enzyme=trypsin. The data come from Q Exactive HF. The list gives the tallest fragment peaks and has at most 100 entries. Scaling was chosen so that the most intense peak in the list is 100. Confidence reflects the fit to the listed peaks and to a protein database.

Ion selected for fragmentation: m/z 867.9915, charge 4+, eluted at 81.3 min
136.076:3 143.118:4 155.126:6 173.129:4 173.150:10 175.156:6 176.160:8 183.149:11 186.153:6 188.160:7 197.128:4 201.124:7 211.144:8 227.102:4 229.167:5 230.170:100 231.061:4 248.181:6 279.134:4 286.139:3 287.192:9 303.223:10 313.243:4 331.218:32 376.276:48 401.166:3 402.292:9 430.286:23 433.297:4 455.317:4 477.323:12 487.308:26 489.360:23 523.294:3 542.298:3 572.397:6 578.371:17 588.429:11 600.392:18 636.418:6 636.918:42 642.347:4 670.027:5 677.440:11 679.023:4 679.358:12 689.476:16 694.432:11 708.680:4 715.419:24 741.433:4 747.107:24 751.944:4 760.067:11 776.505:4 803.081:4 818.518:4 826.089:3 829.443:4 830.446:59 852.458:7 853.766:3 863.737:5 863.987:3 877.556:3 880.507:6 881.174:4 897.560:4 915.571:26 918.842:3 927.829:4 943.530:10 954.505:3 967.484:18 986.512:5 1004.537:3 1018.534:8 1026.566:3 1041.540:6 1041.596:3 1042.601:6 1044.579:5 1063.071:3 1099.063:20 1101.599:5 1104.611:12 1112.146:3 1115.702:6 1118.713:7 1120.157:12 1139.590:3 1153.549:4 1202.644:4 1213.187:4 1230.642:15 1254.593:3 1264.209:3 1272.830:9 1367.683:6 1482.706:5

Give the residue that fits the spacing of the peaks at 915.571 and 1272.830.
Here the gap is 357.259, a match for lysine (K) with a TMT 6/10/11-plex tag with its residue mass of 357.258.

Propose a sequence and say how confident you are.
(tmt)-TVGIDDLTGEPLIQREDDK(tmt)PETVIK(tmt) [near certain]

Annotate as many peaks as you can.
173.129 [int(TV-CO)] | 183.149 [int(PL-CO)] | 201.124 [int(TV)] | 211.144 [int(PL)] | 227.102 [int(EP)] | 230.170 [cleaved tag] | 231.061 [int(DD)] | 286.139 [int(GID)] | 303.223 [a1] | 331.218 [b1] | 376.276 [y1] | 401.166 [int(GIDD)] | 402.292 [a2] | 430.286 [b2] | 455.317 [int(K(tmt)P)] | 487.308 [b3] | 489.360 [y2] | 572.397 [a4] | 588.429 [y3] | 600.392 [b4] | 636.918 [y7 2+] | 689.476 [y4] | 694.432 [y8 2+] | 715.419 [b5] | 747.107 [y15 3+] | 751.944 [y9 2+] | 818.518 [y5] | 830.446 [b6] | 863.737 [p-NH3 4+] | 863.987 [p-NH3 4+ iso1] | 880.507 [y19 3+] | 897.560 [y6-H2O] | 915.571 [y6] | 918.842 [y20 3+] | 943.530 [b7] | 1026.566 [b8-H2O] | 1041.540 [b17 2+] | 1044.579 [b8] | 1099.063 [b18 2+] | 1101.599 [b9] | 1120.157 [y15 2+] | 1202.644 [a10] | 1213.187 [y17 2+] | 1230.642 [b10] | 1272.830 [y7]
Likely co-fragmented peptide: (tmt)-NREELDK(tmt)YWSQQIEESTTVVTTK(tmt) [z=4] - 477.323 [y2] | 578.371 [y3] | 677.440 [y4] | 776.505 [y5] | 877.556 [y6] | 986.512 [b6]